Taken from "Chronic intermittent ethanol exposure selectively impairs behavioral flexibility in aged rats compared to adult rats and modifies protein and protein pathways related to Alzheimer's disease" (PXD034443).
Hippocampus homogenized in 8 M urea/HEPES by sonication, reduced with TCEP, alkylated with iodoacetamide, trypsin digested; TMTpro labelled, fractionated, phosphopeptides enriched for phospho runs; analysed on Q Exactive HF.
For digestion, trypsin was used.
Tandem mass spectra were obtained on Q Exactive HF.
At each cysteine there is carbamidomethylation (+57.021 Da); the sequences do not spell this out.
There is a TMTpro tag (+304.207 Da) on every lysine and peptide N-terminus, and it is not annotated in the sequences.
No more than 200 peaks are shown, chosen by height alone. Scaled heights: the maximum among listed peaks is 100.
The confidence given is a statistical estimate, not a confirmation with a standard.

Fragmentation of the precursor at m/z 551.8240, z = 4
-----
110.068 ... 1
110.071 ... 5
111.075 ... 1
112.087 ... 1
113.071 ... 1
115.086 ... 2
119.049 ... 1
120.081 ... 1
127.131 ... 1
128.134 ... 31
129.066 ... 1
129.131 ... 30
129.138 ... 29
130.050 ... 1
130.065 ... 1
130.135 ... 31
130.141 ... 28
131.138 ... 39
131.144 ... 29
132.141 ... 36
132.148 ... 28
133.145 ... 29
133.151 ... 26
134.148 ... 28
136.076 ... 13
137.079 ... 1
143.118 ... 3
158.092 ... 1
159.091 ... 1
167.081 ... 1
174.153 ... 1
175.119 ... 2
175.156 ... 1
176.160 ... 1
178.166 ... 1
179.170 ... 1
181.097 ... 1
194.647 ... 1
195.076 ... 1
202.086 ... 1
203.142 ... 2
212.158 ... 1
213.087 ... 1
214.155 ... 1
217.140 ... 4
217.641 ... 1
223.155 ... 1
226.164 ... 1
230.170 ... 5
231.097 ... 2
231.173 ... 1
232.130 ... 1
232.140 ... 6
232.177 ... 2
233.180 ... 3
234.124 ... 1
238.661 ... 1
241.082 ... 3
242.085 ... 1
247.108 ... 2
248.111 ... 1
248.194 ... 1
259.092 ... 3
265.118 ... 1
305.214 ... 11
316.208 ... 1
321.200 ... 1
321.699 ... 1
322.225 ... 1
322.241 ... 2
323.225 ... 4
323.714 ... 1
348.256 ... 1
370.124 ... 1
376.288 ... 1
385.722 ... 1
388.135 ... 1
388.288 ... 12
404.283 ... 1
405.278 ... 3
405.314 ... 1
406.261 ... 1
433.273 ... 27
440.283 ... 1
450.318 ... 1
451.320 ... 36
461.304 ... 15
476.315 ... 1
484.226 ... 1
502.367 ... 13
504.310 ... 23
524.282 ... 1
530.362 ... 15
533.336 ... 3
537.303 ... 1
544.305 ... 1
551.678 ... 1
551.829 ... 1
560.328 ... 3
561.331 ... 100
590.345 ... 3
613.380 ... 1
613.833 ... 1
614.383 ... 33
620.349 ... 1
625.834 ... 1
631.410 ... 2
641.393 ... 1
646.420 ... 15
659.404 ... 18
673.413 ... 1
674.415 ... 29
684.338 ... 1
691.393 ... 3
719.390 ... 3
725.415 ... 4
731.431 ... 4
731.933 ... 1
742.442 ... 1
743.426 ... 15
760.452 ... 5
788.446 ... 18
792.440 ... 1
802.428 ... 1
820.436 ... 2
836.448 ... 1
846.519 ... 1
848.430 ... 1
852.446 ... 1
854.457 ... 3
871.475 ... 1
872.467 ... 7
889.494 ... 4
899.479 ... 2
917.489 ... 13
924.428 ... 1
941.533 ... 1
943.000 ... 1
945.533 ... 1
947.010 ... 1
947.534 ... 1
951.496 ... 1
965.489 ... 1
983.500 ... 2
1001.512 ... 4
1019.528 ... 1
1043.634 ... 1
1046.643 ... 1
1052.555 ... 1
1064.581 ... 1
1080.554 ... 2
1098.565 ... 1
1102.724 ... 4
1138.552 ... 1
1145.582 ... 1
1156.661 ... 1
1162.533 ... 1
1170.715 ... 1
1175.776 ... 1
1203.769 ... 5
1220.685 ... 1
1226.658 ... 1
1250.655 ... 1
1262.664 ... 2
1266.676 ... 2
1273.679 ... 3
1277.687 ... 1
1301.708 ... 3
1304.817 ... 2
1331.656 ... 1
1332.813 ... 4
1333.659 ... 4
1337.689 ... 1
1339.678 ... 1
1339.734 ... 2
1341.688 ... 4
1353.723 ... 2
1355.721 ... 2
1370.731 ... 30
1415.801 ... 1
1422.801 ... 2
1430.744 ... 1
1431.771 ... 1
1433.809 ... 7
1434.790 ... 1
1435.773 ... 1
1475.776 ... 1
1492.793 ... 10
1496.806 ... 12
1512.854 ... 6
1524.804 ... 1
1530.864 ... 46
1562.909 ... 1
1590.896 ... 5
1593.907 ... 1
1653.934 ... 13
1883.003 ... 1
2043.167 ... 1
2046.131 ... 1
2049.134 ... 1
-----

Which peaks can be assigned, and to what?
ion	m/z
y1	451.320
y1^2	226.164
y2	614.383
y3	743.426
y4	872.467
y5	1001.512
y6	1433.809
y7	1530.864
b1	433.273
b2	504.310
b3	561.331
b4	674.415
b6	1203.769
b7	1332.813
b8^2	731.431
b9	1590.896
y3-H2O	725.415
y4-H2O	854.457
y5-H2O	983.500
y6-H2O	1415.801
y7-H2O	1512.854
b3-NH3	544.305
a1	405.278
a2	476.315
a3	533.336
a4	646.420
a6	1175.776
a7	1304.817
a9	1562.909
int. AG	129.066
int. EE-CO	231.097
int. EE-H2O	241.082
int. EE	259.092
int. EEE-H2O	370.124
int. EEE	388.135
int. PK-CO	502.367
int. PK	530.362
int. PKE-H2O	641.393
int. PKE	659.404
int. KEE	691.393
int. PKEE	788.446
int. KEEE	820.436
int. PKEEE	917.489
int. PKEEEY	1080.554
Y immonium	136.076
tag ion	305.214
reporter	127.131
reporter	128.134
reporter	129.131
reporter	129.138
reporter	130.135
reporter	130.141
reporter	131.138
reporter	131.144
reporter	132.141
reporter	132.148
reporter	133.145
reporter	133.151
reporter	134.148
Y immonium M+1	137.079
int. EE-H2O M+1	242.085
b8^2 M+1	731.933

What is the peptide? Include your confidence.
QAGIPKEEEYK
Reliability: confident, 99%